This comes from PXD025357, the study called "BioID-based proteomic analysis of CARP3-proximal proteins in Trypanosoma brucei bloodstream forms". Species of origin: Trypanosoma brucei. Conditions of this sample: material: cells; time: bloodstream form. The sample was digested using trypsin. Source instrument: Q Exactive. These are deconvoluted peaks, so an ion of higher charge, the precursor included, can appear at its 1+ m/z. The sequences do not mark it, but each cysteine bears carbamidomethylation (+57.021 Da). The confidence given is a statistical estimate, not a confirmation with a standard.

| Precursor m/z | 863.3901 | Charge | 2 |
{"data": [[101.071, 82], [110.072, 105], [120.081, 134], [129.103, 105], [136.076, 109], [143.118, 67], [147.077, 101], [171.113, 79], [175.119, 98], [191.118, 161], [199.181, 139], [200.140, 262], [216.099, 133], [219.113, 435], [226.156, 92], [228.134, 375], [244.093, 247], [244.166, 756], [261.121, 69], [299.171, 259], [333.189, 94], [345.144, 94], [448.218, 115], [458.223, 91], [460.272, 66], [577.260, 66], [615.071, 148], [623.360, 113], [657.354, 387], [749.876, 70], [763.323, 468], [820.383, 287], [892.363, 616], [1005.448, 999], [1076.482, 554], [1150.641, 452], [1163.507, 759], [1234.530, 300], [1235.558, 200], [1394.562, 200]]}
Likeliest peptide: FALCASAIEGEEDASR
ID confidence: 0.99
Modifications: only the fixed ones | Molecular formula: C71H112N20O28S | Monoisotopic mass: 1724.7676 Da | Explained intensity: 45% | Bonds covered: 10 of 15 | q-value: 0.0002 | Observed mass: 1724.766 Da
Peaks accounted for:
120.081  imm. F
175.119  y1
191.118  a2
219.113  b2
333.189  y3
448.218  y4
577.260  y5
763.323  y7
892.363  y8
1005.448  y9
1076.482  y10
1163.507  y11